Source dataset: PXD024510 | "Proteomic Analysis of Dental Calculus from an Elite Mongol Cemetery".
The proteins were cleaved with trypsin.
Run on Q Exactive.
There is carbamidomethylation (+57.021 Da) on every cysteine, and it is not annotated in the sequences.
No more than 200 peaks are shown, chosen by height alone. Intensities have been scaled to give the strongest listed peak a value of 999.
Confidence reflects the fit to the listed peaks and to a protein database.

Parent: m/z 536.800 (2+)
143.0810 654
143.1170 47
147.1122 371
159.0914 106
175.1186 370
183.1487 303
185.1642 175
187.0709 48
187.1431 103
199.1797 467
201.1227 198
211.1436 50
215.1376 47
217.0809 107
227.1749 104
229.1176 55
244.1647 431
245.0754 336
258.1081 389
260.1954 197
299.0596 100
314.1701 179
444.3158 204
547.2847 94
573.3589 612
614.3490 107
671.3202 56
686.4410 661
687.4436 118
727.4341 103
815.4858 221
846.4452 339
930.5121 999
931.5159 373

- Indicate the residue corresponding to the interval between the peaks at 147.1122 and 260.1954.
  The gap comes to 113.0832. The residue that fits is leucine or isoleucine (L/I), residue mass 113.0841.

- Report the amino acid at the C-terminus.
  K (lysine).

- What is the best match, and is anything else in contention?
  * AADEIEALLK: very strong, 99%

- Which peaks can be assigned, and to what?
  y8 = 930.5121 | y6 = 686.4410 | b2 = 143.0810 | y5 = 573.3589 | internal-LL-CO = 199.1797 | b3 = 258.1081 | y8 13C = 931.5159 | y1 = 147.1122 | internal-DE = 245.0754 | y7 = 815.4858 | y4 = 444.3158 | y2 = 260.1954 | internal-IEA = 314.1701 | y6 13C = 687.4436 | internal-DE-CO = 217.0809 | internal-LL = 227.1749 | internal-AD = 187.0709

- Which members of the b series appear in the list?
  b2 and b3.

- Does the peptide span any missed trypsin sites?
  Missed sites: 0.